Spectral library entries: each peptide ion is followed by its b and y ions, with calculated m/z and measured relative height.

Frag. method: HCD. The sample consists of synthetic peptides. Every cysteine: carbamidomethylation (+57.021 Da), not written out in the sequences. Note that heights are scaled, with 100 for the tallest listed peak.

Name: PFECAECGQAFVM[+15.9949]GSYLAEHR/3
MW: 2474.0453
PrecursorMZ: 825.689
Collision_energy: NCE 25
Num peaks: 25
175.119 10 y(1)
245.128 17 b(2)
312.178 18 y(2)
374.171 16 b(3)
512.258 32 y(4)
540.251 15 y(9)(2+)
589.785 38 y(10)(2+)
605.239 17 b(5)
625.342 39 y(5)
663.319 32 y(11)(2+)
734.281 31 b(6)
788.405 16 y(6)
791.378 11 y(14)(2+)
871.393 16 y(15)(2+)
875.437 16 y(7)
932.458 76 y(8)
935.914 41 y(16)(2+)
971.433 44 y(17)(2+)
1051.448 51 y(18)(2+)
1079.494 71 y(9)
1115.969 100 y(19)(2+)
1150.429 62 b(10)
1178.562 43 y(10)
1189.504 17 y(20)(2+)
1297.498 41 b(11)

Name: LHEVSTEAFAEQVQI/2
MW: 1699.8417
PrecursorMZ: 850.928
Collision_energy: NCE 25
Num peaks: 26
132.102 2 y(1)
251.150 14 b(2)
260.160 100 y(2)
359.229 36 y(3)
380.193 13 b(3)
434.214 6 b(8)(2+)
479.261 21 b(4)
487.287 15 y(4)
507.748 22 b(9)(2+)
543.267 41 b(10)(2+)
566.293 12 b(5)
607.788 53 b(11)(2+)
667.341 9 b(6)
671.817 74 b(12)(2+)
687.367 10 y(6)
721.352 48 b(13)(2+)
785.381 15 b(14)(2+)
796.384 28 b(7)
834.436 7 y(7)
867.421 67 b(8)
905.473 4 y(8)
1014.489 88 b(9)
1085.526 69 b(10)
1214.569 60 b(11)
1342.627 75 b(12)
1441.696 84 b(13)

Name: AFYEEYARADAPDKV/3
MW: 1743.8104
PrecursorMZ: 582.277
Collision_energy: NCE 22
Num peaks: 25
118.086 1 y(1)
219.113 29 b(2)
229.634 1 y(4)(2+)
246.181 1 y(2)
265.153 1 y(5)(2+)
382.176 5 b(3)
436.235 2 y(8)(2+)
458.261 2 y(4)
471.754 3 y(9)(2+)
511.219 2 b(4)
515.735 2 b(8)(2+)
529.298 3 y(5)
551.254 1 b(9)(2+)
553.285 7 y(10)(2+)
608.767 1 b(10)(2+)
617.807 13 y(11)(2+)
640.261 1 b(5)
682.328 28 y(12)(2+)
715.362 1 y(7)
763.860 100 y(13)(2+)
803.325 1 b(6)
837.394 4 y(14)(2+)
874.362 1 b(7)
1216.527 1 b(10)
1287.564 1 b(11)

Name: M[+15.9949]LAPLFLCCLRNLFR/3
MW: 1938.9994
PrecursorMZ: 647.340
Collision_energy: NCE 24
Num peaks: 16
175.119 1 y(1)
261.127 29 b(2)
332.164 27 b(3)
409.753 1 y(6)(2+)
429.217 1 b(4)
542.301 1 b(5)
569.784 1 y(8)(2+)
689.369 1 b(6)
699.860 4 y(10)(2+)
705.415 1 y(5)
756.402 3 y(11)(2+)
802.453 1 b(7)
804.929 100 y(12)(2+)
840.447 36 y(13)(2+)
883.451 1 b(14)(2+)
896.989 4 y(14)(2+)

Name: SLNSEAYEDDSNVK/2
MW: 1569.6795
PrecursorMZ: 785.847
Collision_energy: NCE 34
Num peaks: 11
147.113 49 y(1)
201.123 73 b(2)
315.166 41 b(3)
447.256 36 y(4)
562.283 34 y(5)
677.310 49 y(6)
806.353 49 y(7)
969.416 100 y(8)
1040.453 99 y(9)
1256.528 49 y(11)
1370.571 32 y(12)

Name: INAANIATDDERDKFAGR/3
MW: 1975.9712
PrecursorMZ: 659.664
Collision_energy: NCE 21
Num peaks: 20
175.119 3 y(1)
228.134 36 b(2)
299.171 20 b(3)
370.208 9 b(4)
484.251 7 b(5)
489.759 8 y(8)(2+)
547.273 5 y(9)(2+)
578.341 2 y(5)
597.336 7 b(6)
604.786 2 y(10)(2+)
655.310 15 y(11)(2+)
668.373 2 b(7)
690.829 54 y(12)(2+)
700.326 2 b(13)(2+)
747.371 17 y(13)(2+)
764.374 2 b(14)(2+)
804.392 45 y(14)(2+)
839.911 38 y(15)(2+)
875.429 100 y(16)(2+)
932.451 39 y(17)(2+)

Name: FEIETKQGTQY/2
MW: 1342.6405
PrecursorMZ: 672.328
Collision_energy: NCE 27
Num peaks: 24
182.081 8 y(1)
277.118 100 b(2)
310.140 8 y(2)
390.202 14 b(3)
411.187 1 y(3)
468.209 1 y(4)
477.730 1 y(8)(2+)
517.761 2 b(9)(2+)
519.245 6 b(4)
534.272 6 y(9)(2+)
581.791 3 b(10)(2+)
596.267 7 y(5)
598.793 1 y(10)(2+)
620.293 3 b(5)
724.362 16 y(6)
748.388 1 b(6)
825.410 38 y(7)
876.446 4 b(7)
933.468 3 b(8)
954.453 44 y(8)
1034.515 7 b(9)
1067.537 51 y(9)
1162.574 3 b(10)
1196.579 5 y(10)